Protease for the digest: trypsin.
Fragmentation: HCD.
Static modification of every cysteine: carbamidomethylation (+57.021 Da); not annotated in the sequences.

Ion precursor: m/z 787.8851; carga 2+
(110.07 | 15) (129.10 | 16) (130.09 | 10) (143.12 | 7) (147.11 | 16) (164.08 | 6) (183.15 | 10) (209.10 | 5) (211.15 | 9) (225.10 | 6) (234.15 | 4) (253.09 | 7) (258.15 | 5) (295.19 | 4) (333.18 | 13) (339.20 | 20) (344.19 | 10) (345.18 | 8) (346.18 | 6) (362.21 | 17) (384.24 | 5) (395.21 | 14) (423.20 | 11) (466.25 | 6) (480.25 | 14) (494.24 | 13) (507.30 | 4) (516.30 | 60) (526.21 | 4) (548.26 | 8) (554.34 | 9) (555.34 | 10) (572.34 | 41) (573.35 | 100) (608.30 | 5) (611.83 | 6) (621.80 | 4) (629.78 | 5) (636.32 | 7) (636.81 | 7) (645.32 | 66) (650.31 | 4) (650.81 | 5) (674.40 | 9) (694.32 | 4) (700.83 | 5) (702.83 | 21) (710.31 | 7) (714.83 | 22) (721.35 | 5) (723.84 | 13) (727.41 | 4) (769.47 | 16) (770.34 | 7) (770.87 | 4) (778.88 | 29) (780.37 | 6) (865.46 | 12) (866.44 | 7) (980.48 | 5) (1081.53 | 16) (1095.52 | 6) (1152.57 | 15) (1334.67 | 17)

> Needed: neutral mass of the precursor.
1573.756 Da = 2 × (m/z − 1.00728).

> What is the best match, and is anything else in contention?
AVDHATN(deam)RTQFGEK
How sure: firm, 98%

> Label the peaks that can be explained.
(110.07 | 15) [imm. H] (129.10 | 16) [y1-18] (130.09 | 10) [y1-17] (143.12 | 7) [a2] (147.11 | 16) [y1] (164.08 | 6) [?] (183.15 | 10) [?] (209.10 | 5) [int HA] (211.15 | 9) [?] (225.10 | 6) [int DH-28] (234.15 | 4) [?] (253.09 | 7) [int DH] (258.15 | 5) [a3] (295.19 | 4) [?] (333.18 | 13) [y3] (339.20 | 20) [?] (344.19 | 10) [?] (345.18 | 8) [?] (346.18 | 6) [?] (362.21 | 17) [?] (384.24 | 5) [?] (395.21 | 14) [a4] (423.20 | 11) [b4] (466.25 | 6) [a5] (480.25 | 14) [y4] (494.24 | 13) [b5] (507.30 | 4) [?] (516.30 | 60) [?] (526.21 | 4) [?] (548.26 | 8) [b10^2] (554.34 | 9) [?] (555.34 | 10) [?] (572.34 | 41) [?] (573.35 | 100) [?] (608.30 | 5) [y5] (611.83 | 6) [?] (621.80 | 4) [b11^2] (629.78 | 5) [?] (636.32 | 7) [y11-18^2] (636.81 | 7) [y11-18^2 isotope] (645.32 | 66) [y11^2] (650.31 | 4) [b12^2] (650.81 | 5) [b12^2 isotope] (674.40 | 9) [?] (694.32 | 4) [y12-17^2] (700.83 | 5) [?] (702.83 | 21) [y12^2] (710.31 | 7) [b7] (714.83 | 22) [b13^2] (721.35 | 5) [?] (723.84 | 13) [?] (727.41 | 4) [?] (769.47 | 16) [?] (770.34 | 7) [?] (770.87 | 4) [?] (778.88 | 29) [p-18^2] (780.37 | 6) [?] (865.46 | 12) [y7] (866.44 | 7) [?] (980.48 | 5) [y8] (1081.53 | 16) [y9] (1095.52 | 6) [b10] (1152.57 | 15) [y10] (1334.67 | 17) [?]

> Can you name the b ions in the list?
b4, b5, b7, b10, b11, b12 and b13.